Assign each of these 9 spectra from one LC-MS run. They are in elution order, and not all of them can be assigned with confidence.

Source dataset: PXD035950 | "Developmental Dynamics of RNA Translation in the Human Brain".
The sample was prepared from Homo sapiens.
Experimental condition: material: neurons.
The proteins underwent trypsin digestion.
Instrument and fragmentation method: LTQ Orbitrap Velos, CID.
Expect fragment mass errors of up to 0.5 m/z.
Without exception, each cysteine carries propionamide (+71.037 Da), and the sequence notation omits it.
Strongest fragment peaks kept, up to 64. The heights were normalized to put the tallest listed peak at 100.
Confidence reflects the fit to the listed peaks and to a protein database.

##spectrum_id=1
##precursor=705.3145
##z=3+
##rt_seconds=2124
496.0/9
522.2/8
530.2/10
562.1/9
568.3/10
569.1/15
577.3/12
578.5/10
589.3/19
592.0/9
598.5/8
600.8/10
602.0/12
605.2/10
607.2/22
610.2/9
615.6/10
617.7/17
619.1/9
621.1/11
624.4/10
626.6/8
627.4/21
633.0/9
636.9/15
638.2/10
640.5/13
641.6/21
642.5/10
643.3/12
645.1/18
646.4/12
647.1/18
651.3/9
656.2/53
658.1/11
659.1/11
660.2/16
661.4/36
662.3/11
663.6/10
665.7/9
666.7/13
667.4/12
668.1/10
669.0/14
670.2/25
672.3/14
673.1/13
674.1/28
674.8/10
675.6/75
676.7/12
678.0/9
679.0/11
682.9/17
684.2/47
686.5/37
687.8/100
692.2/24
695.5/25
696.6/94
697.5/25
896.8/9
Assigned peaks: y9++ = 577.3, b4+ = 562.1, b5+ +V = 661.4, b11++ = 675.6, b5+ 13C = 662.3
Likeliest peptide: EREM(+15.99)VATQQEMM(+31.99)DAQLR (uncertain, 60%) / EREM(+15.99)VATQQEM(+31.99)MDAQLR (outside chance, 25%)
Organism: Homo sapiens | Precursor neutral mass: 2112.922 Da

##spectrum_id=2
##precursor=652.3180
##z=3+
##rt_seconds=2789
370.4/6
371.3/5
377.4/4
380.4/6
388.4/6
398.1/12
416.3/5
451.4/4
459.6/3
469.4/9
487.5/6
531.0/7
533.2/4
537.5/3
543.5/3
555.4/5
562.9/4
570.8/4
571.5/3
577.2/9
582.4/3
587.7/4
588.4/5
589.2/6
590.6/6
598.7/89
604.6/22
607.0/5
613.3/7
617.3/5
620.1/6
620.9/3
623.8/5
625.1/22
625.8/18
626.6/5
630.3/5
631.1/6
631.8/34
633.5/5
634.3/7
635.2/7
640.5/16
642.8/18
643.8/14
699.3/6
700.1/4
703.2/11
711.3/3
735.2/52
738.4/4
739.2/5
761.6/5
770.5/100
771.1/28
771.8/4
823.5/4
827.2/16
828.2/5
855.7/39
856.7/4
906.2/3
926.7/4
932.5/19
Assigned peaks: y10++ = 625.8, y12++ +AM(+15.99) = 735.2, y13++ +A = 770.5, y14++ +I = 827.2, y15++ +G = 855.7, y16+++ +T = 604.6, b5+ = 416.3, b14++ = 703.2, b5-H2O+ = 398.1
Likeliest peptide: SGTGIAAM(+15.99)SVMRPEQIM(+31.99)K (uncertain, 60%) / SGTGIAAMSVM(+15.99)RPEQIM(+31.99)K (outside chance, 20%) / SGTGIAAM(+31.99)SVM(+15.99)RPEQIMK (outside chance, 5%)
Organism: Homo sapiens | Precursor neutral mass: 1953.932 Da

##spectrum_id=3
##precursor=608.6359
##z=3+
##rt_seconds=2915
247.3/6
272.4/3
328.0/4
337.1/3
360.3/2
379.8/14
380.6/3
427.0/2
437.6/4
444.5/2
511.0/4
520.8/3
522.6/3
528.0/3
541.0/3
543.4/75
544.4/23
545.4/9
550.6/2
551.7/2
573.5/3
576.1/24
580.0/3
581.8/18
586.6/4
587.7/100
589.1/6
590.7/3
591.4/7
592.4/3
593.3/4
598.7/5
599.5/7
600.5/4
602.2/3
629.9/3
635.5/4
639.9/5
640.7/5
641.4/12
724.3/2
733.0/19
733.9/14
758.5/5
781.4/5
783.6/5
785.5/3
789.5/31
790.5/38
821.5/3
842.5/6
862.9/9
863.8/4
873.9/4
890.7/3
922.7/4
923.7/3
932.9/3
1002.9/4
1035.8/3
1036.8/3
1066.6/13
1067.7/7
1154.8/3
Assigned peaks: nothing assigned
Likeliest peptide: none found
Precursor neutral mass: 1822.886 Da

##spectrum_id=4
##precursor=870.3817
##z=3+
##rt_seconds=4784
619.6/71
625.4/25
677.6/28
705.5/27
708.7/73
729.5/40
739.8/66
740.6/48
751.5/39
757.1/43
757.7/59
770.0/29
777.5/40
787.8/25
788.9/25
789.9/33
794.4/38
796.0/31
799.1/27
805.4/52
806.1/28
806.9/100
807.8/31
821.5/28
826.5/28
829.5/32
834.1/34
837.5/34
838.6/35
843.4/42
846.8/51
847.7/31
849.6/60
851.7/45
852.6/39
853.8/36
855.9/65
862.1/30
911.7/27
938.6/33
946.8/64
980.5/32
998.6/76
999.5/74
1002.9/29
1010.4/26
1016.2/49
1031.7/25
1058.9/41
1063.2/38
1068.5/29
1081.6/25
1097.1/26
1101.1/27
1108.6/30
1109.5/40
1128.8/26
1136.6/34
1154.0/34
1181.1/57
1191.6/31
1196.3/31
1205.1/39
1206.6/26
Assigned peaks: y6+ = 751.5, y8+ +DN = 980.5, y9+ +Q = 1108.6, y13++ = 805.4, y15++ +LV = 911.7, b8+ = 998.6, b16++ = 1016.2, y10++ or b10-H2O++ = 619.6
Likeliest peptide: WPPEEFLVQEDEQDNCEETAK at M+2 (uncertain, 60%)
Precursor neutral mass: 2608.123 Da (M+2 peak)

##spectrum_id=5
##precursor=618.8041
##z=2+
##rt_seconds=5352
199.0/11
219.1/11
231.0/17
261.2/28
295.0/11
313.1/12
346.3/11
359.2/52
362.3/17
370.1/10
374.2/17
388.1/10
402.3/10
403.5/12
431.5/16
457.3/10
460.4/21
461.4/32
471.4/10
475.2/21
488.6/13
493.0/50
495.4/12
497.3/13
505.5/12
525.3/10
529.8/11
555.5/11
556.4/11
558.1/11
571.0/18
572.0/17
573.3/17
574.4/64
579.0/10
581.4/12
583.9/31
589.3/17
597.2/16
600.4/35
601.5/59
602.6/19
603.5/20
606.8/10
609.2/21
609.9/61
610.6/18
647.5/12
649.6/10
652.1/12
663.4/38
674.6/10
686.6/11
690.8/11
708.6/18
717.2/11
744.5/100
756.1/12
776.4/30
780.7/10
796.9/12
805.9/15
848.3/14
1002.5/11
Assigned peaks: y4+ = 493.0, y6+ +GL = 663.4, y7+ +L = 776.4, b3+ +FVD = 362.3, b4+ +V = 461.4, b5+ +L = 574.4, b7+ +GL = 744.5, b9+ +EE = 1002.5, y4-H2O+ = 475.2, b5-H2O+ = 556.4, a2+ = 219.1, precursor-H2O++ = 609.9
Likeliest peptide: FVDVLGLEEES (secure, 99%)
Modifications: none | Organism: Homo sapiens | Precursor neutral mass: 1235.594 Da

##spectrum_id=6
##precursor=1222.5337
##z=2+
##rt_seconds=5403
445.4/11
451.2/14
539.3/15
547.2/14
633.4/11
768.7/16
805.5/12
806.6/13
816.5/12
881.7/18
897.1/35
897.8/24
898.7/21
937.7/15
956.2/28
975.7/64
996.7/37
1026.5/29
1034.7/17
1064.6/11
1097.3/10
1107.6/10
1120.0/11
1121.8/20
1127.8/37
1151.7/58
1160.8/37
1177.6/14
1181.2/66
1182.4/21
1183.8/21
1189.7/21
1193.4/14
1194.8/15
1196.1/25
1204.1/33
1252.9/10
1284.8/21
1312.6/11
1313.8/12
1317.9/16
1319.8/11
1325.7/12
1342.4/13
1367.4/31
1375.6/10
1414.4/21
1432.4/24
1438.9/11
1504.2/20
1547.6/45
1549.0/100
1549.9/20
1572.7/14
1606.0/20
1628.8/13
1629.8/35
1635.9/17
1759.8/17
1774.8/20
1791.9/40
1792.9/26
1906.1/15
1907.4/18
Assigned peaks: nothing assigned
Likeliest peptide: unidentified
Precursor neutral mass: 2443.053 Da

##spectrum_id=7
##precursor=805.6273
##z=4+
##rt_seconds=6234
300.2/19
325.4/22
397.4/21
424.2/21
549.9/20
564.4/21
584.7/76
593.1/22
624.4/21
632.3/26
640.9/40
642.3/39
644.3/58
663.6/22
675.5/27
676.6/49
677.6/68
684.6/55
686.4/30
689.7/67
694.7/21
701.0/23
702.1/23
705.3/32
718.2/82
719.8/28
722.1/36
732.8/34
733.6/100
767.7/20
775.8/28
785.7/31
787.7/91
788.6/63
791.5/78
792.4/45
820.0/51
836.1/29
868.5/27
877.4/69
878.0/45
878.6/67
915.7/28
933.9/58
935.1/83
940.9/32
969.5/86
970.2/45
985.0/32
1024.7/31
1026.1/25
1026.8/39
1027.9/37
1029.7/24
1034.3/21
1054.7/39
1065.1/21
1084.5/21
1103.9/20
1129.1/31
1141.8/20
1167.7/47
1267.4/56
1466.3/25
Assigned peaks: y6+ = 675.5, y14++ = 791.5, y15++ +G = 820.0, y16++ +D = 877.4, y17++ +I = 933.9, y18++ +A = 969.5, y19+++ +L = 684.6, y20+++ +I = 722.1, b7+ = 686.4, b12+ = 1167.7, b15++ +LAI = 732.8, y16-H2O++ = 868.5, y19++ or y29+++ = 1026.1
Likeliest peptide: AAAANLCPGDVILAIDGFGTESM(+15.99)THADAQDR at M+2 (probable, 90%)
Modifications: oxidation on M23 | Organism: Homo sapiens | Precursor neutral mass: 3218.480 Da (M+2 peak)

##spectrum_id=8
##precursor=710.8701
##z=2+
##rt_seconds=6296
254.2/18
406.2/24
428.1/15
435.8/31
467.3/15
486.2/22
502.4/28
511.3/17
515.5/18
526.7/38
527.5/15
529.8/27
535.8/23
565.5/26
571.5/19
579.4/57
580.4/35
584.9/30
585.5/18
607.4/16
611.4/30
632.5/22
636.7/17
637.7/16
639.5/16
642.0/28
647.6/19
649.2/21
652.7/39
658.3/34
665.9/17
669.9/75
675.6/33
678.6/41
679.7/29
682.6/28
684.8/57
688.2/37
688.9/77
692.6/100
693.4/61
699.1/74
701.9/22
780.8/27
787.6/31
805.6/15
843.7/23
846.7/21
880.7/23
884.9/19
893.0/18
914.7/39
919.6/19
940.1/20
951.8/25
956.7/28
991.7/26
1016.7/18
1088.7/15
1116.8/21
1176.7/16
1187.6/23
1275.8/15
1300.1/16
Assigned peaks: y4+ = 406.2, b6+ = 688.2, b7+ +V = 787.6, b11+ = 1187.6, precursor-H2O++ = 701.9
Likeliest peptide: QGLLEFVDITATN (outside chance, 35%)
Precursor neutral mass: 1419.726 Da

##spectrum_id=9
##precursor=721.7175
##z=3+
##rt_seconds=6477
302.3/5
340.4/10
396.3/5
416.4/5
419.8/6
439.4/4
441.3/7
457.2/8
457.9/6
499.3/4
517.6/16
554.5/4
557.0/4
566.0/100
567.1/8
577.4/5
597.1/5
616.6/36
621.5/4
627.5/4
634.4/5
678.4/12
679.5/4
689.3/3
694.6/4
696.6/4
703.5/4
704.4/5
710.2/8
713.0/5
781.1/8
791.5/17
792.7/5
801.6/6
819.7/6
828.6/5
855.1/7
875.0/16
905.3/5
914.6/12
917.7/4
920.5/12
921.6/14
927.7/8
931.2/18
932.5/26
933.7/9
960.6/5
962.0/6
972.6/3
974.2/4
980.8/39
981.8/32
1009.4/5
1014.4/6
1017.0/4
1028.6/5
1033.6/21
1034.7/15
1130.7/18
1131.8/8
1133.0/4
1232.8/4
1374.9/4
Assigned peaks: y4+ = 416.4, y6+ +DM(+15.99) = 678.4, y7+ +I = 791.5, y7++ = 396.3, y8+ +E = 920.5, y11++ +TPI = 616.6, y18++ = 960.6, b6+ = 457.2, b10+ = 932.5, b18++ = 931.2, b19++ +V = 980.8, a8+ = 704.4, b11++ or y9++ = 517.6, y10++ or b12++ = 566.0, y9+ or b11+ = 1033.6, y10+ or b12+ = 1130.7, y6+ 13C = 679.5, y7+ 13C = 792.7, b10+ 13C = 933.7
Likeliest peptide: ATAGGVFQSITPIEIDM(+15.99)IVGK (secure, 99%)
Modifications: oxidation on M17 | Organism: Homo sapiens | Precursor neutral mass: 2162.131 Da